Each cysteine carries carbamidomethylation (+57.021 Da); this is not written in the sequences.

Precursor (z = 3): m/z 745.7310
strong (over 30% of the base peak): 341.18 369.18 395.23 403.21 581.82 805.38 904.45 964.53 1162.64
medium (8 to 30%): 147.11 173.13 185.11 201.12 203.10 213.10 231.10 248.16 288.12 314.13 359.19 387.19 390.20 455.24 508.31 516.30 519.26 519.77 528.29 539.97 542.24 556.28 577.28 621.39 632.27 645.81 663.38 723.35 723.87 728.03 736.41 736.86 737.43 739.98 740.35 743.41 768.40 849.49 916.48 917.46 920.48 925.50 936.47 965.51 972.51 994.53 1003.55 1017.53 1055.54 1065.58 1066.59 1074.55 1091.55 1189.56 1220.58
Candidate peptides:
* ETGVIDKQTTPTDIDLIFTK (almost certain, 99%)
PTMs: none
Monoisotopic mass: 2234.1682 Da
Mass error: +1.3 ppm
Share of listed intensity explained: 45%
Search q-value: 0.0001
Source protein: P25-alpha family protein (TGME49_229930, A0A125YYS6)
Location: 28-47
Residues whose order the peaks leave open: E1-T2, I5-K7, Q8-T9
Marked peaks: 147.11 [y1], 203.10 [a2], 231.10 [b2], 248.16 [y2], 288.12 [b3], 314.13 [internal-PTD], 369.18 [b4-H2O], 387.19 [b4], 395.23 [y3], 508.31 [y4], 542.24 [internal-PTDID], 581.82 [y10++], 621.39 [y5], 736.41 [y6], 743.41 [b7], 849.49 [y7], 916.48 [y16-NH3++], 964.53 [y8], 965.51 [y17-H2O++], 972.51 [b9], 994.53 [b18++], 1055.54 [b10-H2O], 1065.58 [y9], 1066.59 [y9 M+1], 1162.64 [y10]

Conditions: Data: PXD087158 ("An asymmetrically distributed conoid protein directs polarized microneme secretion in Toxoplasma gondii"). Sampled organism(s): Toxoplasma gondii ME49. Experimental condition: extract: streptavidin enrichment of biotinylated proteins, in-gel tryptic digest. Protease: trypsin.